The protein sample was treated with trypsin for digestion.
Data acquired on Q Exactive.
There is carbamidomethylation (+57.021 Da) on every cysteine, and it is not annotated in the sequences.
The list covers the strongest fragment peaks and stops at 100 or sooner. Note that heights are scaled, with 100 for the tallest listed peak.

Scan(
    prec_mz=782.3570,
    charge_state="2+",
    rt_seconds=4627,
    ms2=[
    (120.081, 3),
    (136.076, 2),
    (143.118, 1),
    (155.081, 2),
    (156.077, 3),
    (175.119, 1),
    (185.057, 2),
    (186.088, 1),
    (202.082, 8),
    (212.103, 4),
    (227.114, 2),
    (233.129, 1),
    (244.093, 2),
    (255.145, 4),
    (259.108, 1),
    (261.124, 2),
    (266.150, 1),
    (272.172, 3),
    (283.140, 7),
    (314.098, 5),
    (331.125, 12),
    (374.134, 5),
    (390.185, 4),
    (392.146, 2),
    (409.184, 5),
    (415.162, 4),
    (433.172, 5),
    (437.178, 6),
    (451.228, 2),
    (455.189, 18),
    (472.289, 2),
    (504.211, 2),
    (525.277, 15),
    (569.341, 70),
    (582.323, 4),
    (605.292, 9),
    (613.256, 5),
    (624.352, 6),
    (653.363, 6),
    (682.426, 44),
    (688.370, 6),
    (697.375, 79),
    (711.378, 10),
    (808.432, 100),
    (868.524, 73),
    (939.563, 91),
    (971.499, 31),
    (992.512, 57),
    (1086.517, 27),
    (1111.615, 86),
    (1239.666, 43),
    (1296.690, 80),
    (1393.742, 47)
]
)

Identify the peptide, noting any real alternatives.
SNEFDYPSVGQLAH
Probability: 0.99

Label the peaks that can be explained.
120.081 → immonium F
136.076 → immonium Y
156.077 → y1+
185.057 → b2-NH3+
202.082 → b2+
227.114 → y2+
314.098 → b3-NH3+
331.125 → b3+
374.134 → int. EFD-H2O
392.146 → int. EFD
451.228 → y4-NH3+
525.277 → y5+
582.323 → int. PSVGQL
624.352 → y6+
711.378 → y7+
808.432 → y8+
971.499 → y9+
1086.517 → y10+

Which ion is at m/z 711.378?
That peak, m/z 711.378, is y7+: the last 7 residues (SVGQLAH), charge 1+.

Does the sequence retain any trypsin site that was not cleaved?
No missed cleavages.

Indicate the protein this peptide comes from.
Integrin beta-2 (ITGB2, P05107), residues 296 to 309.